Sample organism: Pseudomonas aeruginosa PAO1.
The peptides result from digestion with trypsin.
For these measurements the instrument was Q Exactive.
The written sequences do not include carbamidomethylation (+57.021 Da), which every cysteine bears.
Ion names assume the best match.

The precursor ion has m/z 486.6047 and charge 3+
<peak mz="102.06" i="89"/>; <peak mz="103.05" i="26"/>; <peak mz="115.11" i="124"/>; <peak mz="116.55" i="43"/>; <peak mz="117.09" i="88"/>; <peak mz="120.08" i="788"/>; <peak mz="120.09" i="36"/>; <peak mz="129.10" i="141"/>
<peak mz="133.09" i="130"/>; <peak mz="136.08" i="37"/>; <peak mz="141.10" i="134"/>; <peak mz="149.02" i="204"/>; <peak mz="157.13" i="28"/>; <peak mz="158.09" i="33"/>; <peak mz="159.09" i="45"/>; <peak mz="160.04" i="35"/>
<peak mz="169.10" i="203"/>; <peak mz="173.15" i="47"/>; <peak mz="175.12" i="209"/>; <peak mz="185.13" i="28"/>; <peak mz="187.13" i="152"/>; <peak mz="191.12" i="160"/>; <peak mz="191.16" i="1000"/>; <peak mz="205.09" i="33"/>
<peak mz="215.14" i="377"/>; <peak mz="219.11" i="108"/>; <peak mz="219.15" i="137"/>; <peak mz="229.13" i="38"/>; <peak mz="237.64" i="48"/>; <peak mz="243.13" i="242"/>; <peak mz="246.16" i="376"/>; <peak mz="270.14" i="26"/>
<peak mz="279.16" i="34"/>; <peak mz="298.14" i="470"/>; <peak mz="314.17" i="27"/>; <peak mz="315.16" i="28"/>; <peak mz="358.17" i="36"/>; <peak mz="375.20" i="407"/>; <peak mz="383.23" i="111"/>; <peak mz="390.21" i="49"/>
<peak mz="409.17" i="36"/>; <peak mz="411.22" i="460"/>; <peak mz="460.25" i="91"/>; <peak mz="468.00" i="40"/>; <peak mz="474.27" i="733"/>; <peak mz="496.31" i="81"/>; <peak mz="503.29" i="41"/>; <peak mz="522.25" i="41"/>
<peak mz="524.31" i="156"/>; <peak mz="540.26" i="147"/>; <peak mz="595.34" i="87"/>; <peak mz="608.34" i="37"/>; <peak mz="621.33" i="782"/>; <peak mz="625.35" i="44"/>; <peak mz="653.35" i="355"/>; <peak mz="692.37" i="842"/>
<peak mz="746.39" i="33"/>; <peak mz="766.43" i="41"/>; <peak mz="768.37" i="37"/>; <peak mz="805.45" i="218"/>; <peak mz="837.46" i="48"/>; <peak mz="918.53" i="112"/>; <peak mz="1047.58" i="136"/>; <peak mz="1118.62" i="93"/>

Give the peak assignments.
| m/z | ion |
|---|---|
| 175.12 | y1 |
| 246.16 | y2 |
| 375.20 | y3 |
| 474.27 | y4 |
| 237.64 | y4^2+ |
| 621.33 | y5 |
| 692.37 | y6 |
| 805.45 | y7 |
| 918.53 | y8 |
| 1047.58 | y9 |
| 1118.62 | y10 |
| 608.34 | y11^2+ |
| 243.13 | b2 |
| 411.22 | b4 |
| 540.26 | b5 |
| 653.35 | b6 |
| 766.43 | b7 |
| 837.46 | b8 |
| 158.09 | y1-NH3 |
| 229.13 | y2-NH3 |
| 358.17 | y3-NH3 |
| 522.25 | b5-H2O |
| 215.14 | a2 |
| 383.23 | a4 |
| 625.35 | a6 |
| 141.10 | int. PA-CO |
| 157.13 | int. LA-CO |
| 169.10 | int. PA |
| 185.13 | int. LA |
| 191.12 | int. AF-CO |
| 219.11 | int. AF |
| 298.14 | int. EPA |
| 314.17 | int. AEL |
| 524.31 | int. PAELL |
| 595.34 | int. PAELLA |
| 102.06 | imm. E |
| 120.08 | imm. F |

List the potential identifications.
LEPAELLAFVEAR, probability 99%

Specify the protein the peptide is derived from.
Pyochelin synthetase PchF (pchF, Q9HWG4), residues 1348 to 1360.

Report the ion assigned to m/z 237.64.
The signal at m/z 237.64 is annotated y4^2+: the last 4 residues (VEAR), charge 2+.

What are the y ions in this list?
y1, y2, y3, y4, y5, y6, y7, y8, y9, y10 and y11.